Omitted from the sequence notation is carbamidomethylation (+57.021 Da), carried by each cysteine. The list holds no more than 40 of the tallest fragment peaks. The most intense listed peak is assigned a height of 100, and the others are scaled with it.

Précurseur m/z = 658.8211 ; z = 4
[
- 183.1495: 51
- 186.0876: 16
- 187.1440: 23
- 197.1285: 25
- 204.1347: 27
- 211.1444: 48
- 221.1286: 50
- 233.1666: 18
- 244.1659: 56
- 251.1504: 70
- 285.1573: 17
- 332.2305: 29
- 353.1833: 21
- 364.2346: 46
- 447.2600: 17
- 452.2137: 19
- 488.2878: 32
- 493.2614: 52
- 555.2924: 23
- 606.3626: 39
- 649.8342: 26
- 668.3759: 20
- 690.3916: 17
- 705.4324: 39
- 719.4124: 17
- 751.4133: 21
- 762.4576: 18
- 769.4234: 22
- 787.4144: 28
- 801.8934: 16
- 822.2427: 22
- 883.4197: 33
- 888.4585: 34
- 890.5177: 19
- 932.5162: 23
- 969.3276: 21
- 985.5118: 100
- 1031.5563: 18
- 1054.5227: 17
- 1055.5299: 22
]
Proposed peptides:
  (ac)-RDGLALTLSNDVQGDDGRPAYGDGK (35%)
Neutral mass: 2631.255 Da
Annotation: 186.0876 -> b3^2+, 204.1347 -> y2, 555.2924 -> b5, 668.3759 -> b6, 751.4133 -> b7-H2O, 769.4234 -> b7

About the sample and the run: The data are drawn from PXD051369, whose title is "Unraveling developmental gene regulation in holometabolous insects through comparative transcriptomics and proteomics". The sample was sourced from Bombyx mori. The sample: material: whole animal; time: egg, freshly laid (white); stage: egg. The digest was prepared with trypsin. Spectra were acquired by HCD fragmentation; the instrument was Orbitrap Exploris 480.